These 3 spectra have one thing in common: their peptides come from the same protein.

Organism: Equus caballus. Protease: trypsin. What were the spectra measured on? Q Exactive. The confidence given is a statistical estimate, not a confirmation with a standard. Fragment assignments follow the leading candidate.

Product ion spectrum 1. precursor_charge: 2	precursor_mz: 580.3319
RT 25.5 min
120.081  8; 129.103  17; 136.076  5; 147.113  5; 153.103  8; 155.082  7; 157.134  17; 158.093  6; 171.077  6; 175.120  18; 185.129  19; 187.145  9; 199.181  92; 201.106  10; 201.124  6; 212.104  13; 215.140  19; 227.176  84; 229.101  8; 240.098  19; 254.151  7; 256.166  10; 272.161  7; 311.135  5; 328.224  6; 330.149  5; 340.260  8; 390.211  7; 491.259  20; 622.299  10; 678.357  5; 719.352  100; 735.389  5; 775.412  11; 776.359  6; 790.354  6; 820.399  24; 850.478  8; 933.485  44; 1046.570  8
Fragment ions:
175.120	y(1)
390.211	y(4)
491.259	y(5)
622.299	y(6)
719.352	y(7)
820.399	y(8)
933.485	y(9)
1046.570	y(10)
227.176	b(2)
340.260	b(3)
158.093	y(1)-NH3
199.181	a(2)
187.145	int(LT-CO)
201.106	int(PM-CO)
215.140	int(LT)
229.101	int(PM)
328.224	int(LLT)
330.149	int(TPM)
Candidates, best first:
1. ILLTPMTAGSR 99%

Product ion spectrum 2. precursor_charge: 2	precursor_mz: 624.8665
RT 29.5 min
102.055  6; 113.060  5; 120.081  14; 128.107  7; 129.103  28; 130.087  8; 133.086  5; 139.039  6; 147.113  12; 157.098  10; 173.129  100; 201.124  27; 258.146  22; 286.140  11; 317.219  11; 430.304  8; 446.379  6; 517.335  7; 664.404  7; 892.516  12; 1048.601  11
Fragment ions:
147.113	y(1)
317.219	y(3)
430.304	y(4)
517.335	y(5)
664.404	y(6)
892.516	y(8)
1048.601	y(10)
201.124	b(2)
258.146	b(3)
129.103	y(1)-H2O
130.087	y(1)-NH3
173.129	a(2)
157.098	int(GV)
286.140	int(GVE)
102.055	imm. E
120.081	imm. F
Candidates, best first:
1. SIGVEVFSLGIK 99%

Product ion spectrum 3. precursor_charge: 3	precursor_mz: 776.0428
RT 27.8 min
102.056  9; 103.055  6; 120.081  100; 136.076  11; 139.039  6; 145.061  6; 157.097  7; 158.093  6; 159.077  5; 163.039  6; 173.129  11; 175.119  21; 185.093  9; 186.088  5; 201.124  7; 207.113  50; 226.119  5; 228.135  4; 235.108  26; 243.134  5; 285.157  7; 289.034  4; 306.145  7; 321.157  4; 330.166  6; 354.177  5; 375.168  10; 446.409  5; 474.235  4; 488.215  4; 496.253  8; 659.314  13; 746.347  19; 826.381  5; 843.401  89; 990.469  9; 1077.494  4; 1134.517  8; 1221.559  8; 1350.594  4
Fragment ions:
175.119	y(1)
496.253	y(4)
659.314	y(5)
330.166	y(5)^2
746.347	y(6)
843.401	y(7)
990.469	y(8)
1077.494	y(9)
1134.517	y(10)
1221.559	y(11)
1350.594	y(12)
235.108	b(2)
306.145	b(3)
158.093	y(1)-NH3
321.157	y(2)-NH3
826.381	y(7)-NH3
375.168	b(4)-H2O
474.235	b(5)-H2O
207.113	a(2)
145.061	int(SG)
157.097	int(GV)
159.077	int(AS)
173.129	int(SL-CO)
185.093	int(PS)
186.088	int(QG)
201.124	int(SL)
228.135	int(VQ)
243.134	int(LE)
285.157	int(VQG)
102.056	imm. E
120.081	imm. F
136.076	imm. Y
Candidates, best first:
1. SFASVQGVSLESGSFPSYSAYR 99%

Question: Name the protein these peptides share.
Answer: Collagen alpha-1(XII) chain (COL12A1, A0A3Q2HPX3).